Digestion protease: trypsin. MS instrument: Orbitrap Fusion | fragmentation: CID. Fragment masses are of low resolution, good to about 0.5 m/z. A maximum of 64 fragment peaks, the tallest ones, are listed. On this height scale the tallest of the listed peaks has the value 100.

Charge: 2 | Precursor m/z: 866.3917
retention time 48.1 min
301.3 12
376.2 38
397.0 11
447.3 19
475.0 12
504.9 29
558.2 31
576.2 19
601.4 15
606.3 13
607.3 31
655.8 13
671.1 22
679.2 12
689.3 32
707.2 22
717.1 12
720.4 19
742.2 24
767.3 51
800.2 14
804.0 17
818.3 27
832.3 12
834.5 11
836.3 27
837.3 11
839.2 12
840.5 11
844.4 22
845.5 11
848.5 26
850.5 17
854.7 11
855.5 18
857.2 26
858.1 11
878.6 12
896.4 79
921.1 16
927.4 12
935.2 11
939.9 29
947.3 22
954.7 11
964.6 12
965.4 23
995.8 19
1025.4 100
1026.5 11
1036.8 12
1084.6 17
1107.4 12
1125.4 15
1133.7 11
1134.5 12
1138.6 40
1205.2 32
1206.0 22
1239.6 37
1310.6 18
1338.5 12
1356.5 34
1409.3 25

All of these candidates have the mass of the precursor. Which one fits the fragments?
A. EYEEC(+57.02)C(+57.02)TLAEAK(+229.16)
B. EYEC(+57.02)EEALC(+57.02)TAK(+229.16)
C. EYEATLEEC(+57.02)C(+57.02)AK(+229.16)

C.

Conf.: 99%
What each peak is: 376.2 y1; 447.3 y2; 475.0 b4-H2O; 576.2 b5-H2O; 607.3 y3; 655.8 y9^2; 689.3 b6-H2O; 707.2 b6; 720.4 y10^2; 767.3 y4; 818.3 b7-H2O; 836.3 b7; 837.3 b7 iso1; 857.2 precursor-H2O^2; 896.4 y5; 947.3 b8-H2O; 965.4 b8; 1025.4 y6; 1026.5 y6 iso1; 1107.4 b9-H2O; 1125.4 b9; 1138.6 y7; 1239.6 y8; 1310.6 y9; 1338.5 b11-H2O; 1356.5 b11